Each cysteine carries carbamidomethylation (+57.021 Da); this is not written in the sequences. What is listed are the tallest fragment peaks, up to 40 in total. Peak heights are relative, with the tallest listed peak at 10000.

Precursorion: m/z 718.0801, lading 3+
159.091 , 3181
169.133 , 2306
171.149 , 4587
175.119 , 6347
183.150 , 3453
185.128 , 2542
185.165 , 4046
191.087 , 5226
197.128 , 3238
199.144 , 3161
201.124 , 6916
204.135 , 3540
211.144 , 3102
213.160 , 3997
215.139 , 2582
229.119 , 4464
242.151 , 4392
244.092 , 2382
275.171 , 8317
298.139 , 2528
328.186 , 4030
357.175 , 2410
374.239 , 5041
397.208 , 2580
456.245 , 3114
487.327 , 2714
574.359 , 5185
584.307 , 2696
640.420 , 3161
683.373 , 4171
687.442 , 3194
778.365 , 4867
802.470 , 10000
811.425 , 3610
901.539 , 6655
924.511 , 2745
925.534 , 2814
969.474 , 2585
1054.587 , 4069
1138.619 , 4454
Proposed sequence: unidentified

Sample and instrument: The sample was prepared from Streptomyces rimosus subsp. rimosus. Sample details: material: cells. Digestion was done with trypsin. Spectrometer: Q Exactive HF. Peaks come from MaxQuant's processed lists, in which most multiply charged fragments are given as 1+.